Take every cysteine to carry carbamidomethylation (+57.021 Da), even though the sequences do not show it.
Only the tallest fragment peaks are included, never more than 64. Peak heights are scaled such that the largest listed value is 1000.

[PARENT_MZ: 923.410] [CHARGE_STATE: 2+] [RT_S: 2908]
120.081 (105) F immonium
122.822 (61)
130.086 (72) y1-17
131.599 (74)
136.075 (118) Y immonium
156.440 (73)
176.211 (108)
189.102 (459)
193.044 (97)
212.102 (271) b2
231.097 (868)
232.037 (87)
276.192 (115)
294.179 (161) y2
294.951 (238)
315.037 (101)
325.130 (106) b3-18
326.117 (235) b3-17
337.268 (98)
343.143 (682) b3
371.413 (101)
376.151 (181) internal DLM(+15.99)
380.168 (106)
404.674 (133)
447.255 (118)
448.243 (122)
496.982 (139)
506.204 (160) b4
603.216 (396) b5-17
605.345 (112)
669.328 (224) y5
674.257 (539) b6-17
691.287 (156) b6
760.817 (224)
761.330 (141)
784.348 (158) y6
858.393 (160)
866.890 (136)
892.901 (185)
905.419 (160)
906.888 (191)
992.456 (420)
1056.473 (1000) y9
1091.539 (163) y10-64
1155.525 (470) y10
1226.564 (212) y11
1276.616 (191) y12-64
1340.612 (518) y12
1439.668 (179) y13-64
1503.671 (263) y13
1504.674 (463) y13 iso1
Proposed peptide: NPMYNAVSNADLM(+15.99)DFK (99%)
Bonds covered: 9 of 15 | Protein match: Natriuretic peptides A (NPPA, P01160) | Protein positions: 26-41 | Organism: Homo sapiens | Neutral mass: 1844.805 Da

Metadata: Origin (species): Homo sapiens. Fragmentation method: HCD.